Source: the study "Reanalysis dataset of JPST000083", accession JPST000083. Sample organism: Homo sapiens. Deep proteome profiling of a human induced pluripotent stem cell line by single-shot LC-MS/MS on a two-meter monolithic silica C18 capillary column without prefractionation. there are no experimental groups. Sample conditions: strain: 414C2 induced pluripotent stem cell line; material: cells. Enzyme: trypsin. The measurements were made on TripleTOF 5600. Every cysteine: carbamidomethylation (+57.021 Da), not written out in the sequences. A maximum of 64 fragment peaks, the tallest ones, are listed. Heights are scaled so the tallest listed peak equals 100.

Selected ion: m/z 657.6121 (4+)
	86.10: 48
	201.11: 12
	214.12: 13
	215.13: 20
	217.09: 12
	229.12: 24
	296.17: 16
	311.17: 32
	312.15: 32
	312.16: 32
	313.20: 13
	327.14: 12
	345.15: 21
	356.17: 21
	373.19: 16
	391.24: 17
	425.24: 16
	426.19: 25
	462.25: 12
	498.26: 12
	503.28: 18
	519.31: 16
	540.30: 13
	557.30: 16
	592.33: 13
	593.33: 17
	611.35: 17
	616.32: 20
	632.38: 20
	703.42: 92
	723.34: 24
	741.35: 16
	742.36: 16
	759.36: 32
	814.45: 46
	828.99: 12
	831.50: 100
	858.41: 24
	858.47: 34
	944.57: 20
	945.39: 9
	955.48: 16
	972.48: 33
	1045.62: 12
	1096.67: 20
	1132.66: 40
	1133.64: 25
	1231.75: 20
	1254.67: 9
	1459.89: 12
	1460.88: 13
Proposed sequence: EISQETAVNPVDIVSTLQALQMLK [fairly confident]
Modified residues: none
Calculated mass: 2626.3888 Da
Backbone bonds with an ion: 9 of 23
Precursor neutral mass: 2626.419 Da
Labelled peaks: y7+ (831.50), y6+ (703.42), imm(L/I) (86.10), y7-NH3+ (814.45), y10+ (1132.66), b9+ (972.48), int. VNP (311.17), b3-H2O+ (312.16), b7+ (759.36), int. SQE (345.15), y8+ (944.57), y5+ (632.38), y3+ (391.24), int. LQM (373.19), b7-H2O+ (741.35), y9+ (1045.62)